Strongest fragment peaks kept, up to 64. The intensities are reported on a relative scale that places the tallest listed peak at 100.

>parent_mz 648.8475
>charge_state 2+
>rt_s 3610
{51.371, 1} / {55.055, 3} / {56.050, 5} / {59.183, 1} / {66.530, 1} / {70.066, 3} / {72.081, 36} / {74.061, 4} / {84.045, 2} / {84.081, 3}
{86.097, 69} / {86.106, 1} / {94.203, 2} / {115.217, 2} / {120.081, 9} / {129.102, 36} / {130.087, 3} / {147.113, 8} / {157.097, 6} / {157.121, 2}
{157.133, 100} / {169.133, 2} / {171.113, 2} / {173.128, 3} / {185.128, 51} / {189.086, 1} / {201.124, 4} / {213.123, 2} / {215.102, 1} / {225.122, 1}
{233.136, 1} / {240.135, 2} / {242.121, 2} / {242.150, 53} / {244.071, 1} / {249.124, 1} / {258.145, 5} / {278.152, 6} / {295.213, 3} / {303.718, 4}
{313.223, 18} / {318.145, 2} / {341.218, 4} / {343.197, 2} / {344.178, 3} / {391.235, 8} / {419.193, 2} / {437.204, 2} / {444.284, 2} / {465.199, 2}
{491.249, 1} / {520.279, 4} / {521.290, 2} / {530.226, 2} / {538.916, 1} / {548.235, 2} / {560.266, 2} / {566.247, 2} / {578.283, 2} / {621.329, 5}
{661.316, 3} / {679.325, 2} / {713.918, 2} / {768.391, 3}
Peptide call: ALGVTSFTELMK (confidence 99%)
Modified residues: none; Calculated mass: 1295.6795 Da; Mass error: +0.7 ppm; Bonds covered: 9 of 11; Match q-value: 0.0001; Precursor neutral mass: 1295.680 Da; Residues whose order the peaks leave open: A1-L2, T5-S6
Identified fragments: 147.113 (y1) | 278.152 (y2) | 391.235 (y3) | 520.279 (y4) | 621.329 (y5) | 768.391 (y6) | 185.128 (b2) | 242.150 (b3) | 341.218 (b4) | 129.102 (y1-H2O) | 130.087 (y1-NH3) | 157.133 (a2) | 313.223 (a4) | 157.097 (internal-GV) | 171.113 (internal-LG) | 173.128 (internal-VT-CO) | 189.086 (internal-TS) | 201.124 (internal-VT) | 240.135 (internal-GVT-H2O) | 249.124 (internal-FT) | 258.145 (internal-GVT) | 344.178 (internal-TEL) | 437.204 (internal-TSFT) | 465.199 (internal-SFTE) | 491.249 (internal-FTEL) | 72.081 (imm(V)) | 74.061 (imm(T)) | 84.045 (imm(E-H2O)) | 84.081 (imm(K-NH3)) | 86.097 (imm(L/I)) | 120.081 (imm(F))

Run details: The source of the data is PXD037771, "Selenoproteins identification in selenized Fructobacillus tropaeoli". The biological source of the sample is Fructobacillus tropaeoli. The sample: strain: CRL 2034; material: cell-free extract; medium: MRSf; time: 24 h growth; extract: size-exclusion chromatography selenium peak fraction, trypsin digest. The sample was digested using trypsin. Recorded with HCD fragmentation (instrument: Q Exactive HF).